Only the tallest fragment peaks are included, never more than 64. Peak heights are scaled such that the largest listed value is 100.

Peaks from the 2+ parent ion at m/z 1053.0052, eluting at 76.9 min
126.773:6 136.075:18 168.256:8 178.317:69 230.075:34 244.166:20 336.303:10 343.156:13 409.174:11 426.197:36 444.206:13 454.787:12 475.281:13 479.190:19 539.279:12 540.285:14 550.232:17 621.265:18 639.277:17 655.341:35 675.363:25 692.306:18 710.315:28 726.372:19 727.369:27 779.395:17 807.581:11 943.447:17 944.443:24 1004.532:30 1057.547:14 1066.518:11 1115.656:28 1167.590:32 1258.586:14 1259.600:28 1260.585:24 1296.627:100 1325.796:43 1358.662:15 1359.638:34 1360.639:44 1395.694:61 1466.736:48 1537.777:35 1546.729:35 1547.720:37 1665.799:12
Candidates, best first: {"EFYGAAAVEYSELAESQIK": "highly likely"}
Monoisotopic mass: 2104.0001 Da | Precursor mass error: -2.0 ppm | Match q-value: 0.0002 | Observed mass: 2103.996 Da | Order not shown by the fragments: E1-A5, S11-L13, A14-E15, S16-K19
Fragment ions:
136.075	imm. Y
475.281	y4
479.190	b4-H2O
550.232	b5-H2O
621.265	b6-H2O
639.277	b6
675.363	y6
692.306	b7-H2O
710.315	b7
1004.532	y9
1167.590	y10
1296.627	y11
1395.694	y12
1466.736	y13
1537.777	y14

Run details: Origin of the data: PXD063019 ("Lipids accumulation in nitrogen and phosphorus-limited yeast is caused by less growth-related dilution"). The study's record names Yarrowia lipolytica and Rhodotorula toruloides. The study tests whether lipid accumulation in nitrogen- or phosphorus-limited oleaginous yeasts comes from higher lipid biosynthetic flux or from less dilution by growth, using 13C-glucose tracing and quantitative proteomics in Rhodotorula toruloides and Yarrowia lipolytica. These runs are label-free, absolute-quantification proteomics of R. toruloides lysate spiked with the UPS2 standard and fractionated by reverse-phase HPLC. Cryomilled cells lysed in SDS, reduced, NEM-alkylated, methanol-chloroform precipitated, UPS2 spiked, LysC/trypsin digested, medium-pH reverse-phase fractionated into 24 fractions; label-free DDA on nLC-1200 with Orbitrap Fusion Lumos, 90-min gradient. Recorded for this sample: strain: IFO0880; material: cells; method: label-free data-dependent acquisition, Orbitrap Fusion Lumos. The proteins were cleaved with trypsin. Dissociation method: HCD.